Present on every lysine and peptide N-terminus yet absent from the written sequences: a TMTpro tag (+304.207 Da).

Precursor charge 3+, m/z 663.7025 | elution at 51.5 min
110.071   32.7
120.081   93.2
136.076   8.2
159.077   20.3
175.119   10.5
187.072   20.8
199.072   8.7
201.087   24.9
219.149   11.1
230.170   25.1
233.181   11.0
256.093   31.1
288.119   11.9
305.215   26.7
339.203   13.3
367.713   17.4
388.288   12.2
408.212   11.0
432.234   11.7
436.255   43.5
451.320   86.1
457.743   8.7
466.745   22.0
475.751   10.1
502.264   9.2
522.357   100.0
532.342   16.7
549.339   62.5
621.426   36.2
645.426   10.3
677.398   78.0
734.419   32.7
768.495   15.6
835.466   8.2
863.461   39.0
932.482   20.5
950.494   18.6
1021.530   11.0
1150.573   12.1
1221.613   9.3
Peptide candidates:
* MLQGESAEAFVAK | 0.99
Precursor error: -2.1 ppm; Explained intensity: 73%; Source protein: U3 small nucleolar RNA-associated protein 6 homolog (UTP6, Q9NYH9); Position in protein: 576-588; Taxon: Homo sapiens; Measured neutral mass: 1988.086 Da; Order not shown by the fragments: none
Interpreted peaks: 120.081 (Imm-F); 159.077 (internal SA); 187.072 (internal GE); 201.087 (internal AE); 288.119 (internal ESA); 305.215 (intact tag); 436.255 (b1); 451.320 (y1); 522.357 (y2); 549.339 (b2); 621.426 (y3); 677.398 (b3); 734.419 (b4); 768.495 (y4); 835.466 (a5); 863.461 (b5); 932.482 (b6-H2O); 950.494 (b6); 1021.530 (b7); 1150.573 (b8); 1221.613 (b9)

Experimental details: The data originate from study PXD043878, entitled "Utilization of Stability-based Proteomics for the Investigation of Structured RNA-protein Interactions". The biological material was derived from Homo sapiens. Sample conditions: strain: LNCaP; material: nuclear lysate. The proteins had been digested by trypsin. Acquired on Orbitrap Exploris 480 with HCD.